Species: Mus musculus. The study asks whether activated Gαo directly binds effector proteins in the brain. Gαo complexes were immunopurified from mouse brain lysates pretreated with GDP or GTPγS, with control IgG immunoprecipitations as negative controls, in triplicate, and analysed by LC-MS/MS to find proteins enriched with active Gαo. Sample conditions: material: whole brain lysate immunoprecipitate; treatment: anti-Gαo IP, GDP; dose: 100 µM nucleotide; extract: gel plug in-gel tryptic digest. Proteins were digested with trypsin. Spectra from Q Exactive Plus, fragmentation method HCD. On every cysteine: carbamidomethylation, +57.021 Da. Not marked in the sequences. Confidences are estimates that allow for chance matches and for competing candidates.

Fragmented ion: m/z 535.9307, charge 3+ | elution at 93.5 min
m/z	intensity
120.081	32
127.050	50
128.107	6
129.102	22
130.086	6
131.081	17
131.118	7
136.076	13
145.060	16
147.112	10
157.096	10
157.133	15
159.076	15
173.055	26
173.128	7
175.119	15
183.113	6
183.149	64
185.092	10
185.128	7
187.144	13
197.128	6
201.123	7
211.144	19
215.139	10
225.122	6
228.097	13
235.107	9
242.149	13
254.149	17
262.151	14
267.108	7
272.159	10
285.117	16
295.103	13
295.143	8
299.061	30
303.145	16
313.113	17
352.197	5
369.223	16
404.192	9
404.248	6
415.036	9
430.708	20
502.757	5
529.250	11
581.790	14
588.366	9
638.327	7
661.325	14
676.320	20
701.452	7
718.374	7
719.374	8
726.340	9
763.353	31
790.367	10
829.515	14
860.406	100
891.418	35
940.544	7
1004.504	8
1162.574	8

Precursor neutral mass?
The neutral mass is 1604.770 Da, from (m/z − 1.00728) × 3.

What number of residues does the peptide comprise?
The peptide has 15 residues.

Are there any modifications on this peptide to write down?
No, none to report.

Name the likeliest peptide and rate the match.
GDGTISAITEKETHF
Confidence: 99%

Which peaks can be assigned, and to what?
891.418 y7
120.081 imm(F)
173.055 b2
254.149 int GTI-H2O
313.113 b4-H2O
145.060 a2
303.145 y2
661.325 y5
581.790 y10++
790.367 y6
272.159 int GTI
404.192 y3
1004.504 y8
1162.574 y10
638.327 y11++
502.757 y8++
Probably mixed in: IQQLAISGLK/2 at m/z 535.83, with y1 147.112, b2 242.149, y4 404.248, y6 588.366, y7 701.452, y8 829.515